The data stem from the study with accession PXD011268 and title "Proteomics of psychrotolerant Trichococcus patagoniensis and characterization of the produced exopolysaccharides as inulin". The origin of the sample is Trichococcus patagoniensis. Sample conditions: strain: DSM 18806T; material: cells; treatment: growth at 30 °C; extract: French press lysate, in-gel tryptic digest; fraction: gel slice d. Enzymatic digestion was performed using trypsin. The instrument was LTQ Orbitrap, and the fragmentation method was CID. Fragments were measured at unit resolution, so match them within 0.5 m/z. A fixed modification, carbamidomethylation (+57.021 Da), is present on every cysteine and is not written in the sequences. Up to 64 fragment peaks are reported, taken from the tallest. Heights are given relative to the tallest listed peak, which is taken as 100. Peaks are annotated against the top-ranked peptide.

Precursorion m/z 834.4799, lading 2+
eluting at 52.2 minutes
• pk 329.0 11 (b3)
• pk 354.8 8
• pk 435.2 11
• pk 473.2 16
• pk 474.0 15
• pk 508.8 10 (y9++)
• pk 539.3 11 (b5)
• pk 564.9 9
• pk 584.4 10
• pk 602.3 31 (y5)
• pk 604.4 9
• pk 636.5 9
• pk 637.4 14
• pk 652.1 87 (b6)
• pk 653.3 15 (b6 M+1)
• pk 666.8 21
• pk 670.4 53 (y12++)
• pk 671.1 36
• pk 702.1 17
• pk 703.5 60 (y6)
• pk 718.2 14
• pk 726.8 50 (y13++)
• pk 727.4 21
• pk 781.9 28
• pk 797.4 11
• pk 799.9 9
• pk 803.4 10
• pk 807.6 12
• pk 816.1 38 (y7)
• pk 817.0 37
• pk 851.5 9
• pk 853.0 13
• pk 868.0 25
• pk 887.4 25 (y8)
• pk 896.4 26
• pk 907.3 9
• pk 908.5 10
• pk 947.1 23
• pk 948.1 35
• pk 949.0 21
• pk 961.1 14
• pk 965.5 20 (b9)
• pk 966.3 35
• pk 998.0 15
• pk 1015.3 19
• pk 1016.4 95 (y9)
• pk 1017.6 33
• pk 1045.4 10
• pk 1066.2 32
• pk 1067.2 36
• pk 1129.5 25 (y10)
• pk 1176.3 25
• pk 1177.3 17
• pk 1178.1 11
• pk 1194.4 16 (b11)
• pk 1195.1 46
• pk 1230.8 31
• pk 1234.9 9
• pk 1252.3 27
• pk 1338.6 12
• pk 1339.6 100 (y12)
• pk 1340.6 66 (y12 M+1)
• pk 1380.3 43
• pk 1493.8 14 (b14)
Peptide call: SQLPLIEAITQGQ(+0.98)LR, leaning, 70%; or SQLPLIEAITQ(+0.98)GQLR, doubtful, 25%
Organism: Trichococcus patagoniensis